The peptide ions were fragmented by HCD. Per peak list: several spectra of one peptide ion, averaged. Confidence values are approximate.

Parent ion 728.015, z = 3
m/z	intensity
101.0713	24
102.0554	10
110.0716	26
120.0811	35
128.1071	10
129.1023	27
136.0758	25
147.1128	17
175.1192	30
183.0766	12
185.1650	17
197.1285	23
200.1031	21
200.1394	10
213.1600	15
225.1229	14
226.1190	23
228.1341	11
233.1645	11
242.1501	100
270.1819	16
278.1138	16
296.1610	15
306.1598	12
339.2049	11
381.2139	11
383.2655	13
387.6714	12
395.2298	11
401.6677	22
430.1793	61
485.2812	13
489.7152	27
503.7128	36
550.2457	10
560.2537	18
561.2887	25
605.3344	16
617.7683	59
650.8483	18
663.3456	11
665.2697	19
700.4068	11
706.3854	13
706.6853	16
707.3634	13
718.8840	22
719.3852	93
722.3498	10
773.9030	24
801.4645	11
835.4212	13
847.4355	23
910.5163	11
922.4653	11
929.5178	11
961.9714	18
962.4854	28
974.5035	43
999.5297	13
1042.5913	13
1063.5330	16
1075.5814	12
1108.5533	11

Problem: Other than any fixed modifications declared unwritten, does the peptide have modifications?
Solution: Yes, this peptide carries oxidation on M15.

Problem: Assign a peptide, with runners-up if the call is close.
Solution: {"RFMDDHGFLDIETPM[Oxidation]LTK": "very strong"}

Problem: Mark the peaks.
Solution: y1 = 147.1128 | y5 = 605.3344 | y6 = 706.3854 | y7 = 835.4212 | y9 = 1063.5330 | b4 = 550.2457 | b5 = 665.2697 | b6²⁺ = 401.6677 | b7²⁺ = 430.1793 | b8²⁺ = 503.7128 | b9²⁺ = 560.2537 | b10²⁺ = 617.7683 | y1-H2O = 129.1023 | y9-CH4SO = 999.5297 | prec-CH4SO³⁺ = 706.6853 | Imm-E = 102.0554 | Imm-H = 110.0716 | Imm-F = 120.0811

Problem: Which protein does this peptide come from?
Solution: Aspartate--tRNA ligase (aspS, P21889), residues 150 to 167.

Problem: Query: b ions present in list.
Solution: b4, b5, b6, b7, b8, b9 and b10.

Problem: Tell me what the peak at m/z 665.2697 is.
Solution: m/z 665.2697 represents b5, namely the first 5 residues (RFMDD), charge 1+.